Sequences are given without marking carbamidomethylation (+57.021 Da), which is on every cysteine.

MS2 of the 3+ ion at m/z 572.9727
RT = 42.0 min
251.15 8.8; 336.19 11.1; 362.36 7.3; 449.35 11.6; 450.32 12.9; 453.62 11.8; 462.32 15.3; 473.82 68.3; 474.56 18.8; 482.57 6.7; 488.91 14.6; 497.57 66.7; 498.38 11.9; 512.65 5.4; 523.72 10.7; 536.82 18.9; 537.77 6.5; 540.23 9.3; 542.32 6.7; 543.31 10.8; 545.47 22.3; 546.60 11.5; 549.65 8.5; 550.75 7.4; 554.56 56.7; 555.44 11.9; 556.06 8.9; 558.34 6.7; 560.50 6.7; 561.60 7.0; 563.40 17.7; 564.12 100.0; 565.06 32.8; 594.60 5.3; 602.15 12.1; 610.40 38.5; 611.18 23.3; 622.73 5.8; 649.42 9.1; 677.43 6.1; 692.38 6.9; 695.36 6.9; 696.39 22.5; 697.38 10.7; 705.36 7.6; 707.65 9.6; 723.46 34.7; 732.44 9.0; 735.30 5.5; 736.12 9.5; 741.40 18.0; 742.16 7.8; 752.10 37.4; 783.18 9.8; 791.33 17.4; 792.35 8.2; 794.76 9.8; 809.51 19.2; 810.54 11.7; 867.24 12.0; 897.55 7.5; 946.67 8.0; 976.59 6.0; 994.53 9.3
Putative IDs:
  TLSHPQQMALLDQTK(+6.02) (0.99)
Modified residues: a heavy SILAC label on K15
Calculated mass: 1715.8972 Da
Precursor mass error: -0.5 ppm
Cleavages seen: 6 of 14
Protein match: Talin-1 (Tln1, P26039)
Protein positions: 1752-1766
Observed mass: 1715.896 Da
Assignments: 610.40 y5, 723.46 y6, 362.36 y6^2, 752.10 y13^2, 462.32 b8^2, 994.53 b9, 554.56 b10^2, 732.44 b13^2, 783.18 b14^2, 976.59 b9-H2O, 545.47 b10-H2O^2, 497.57 y4 or b9^2

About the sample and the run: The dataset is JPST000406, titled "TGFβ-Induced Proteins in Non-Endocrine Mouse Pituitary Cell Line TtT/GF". Sample from Mus musculus. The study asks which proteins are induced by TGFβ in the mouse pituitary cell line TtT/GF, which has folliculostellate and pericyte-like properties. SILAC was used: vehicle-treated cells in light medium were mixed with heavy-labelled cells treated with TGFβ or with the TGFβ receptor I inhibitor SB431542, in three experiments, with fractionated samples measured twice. Sample details: strain: TtT/GF; material: cultured cells; silac mix: vehicle (light) and SB431542 TGFβ receptor I inhibitor (heavy); fraction: fraction 24. Proteolysis: trypsin. What were the spectra measured on? LTQ Orbitrap. Fragment tolerance: 0.5 m/z.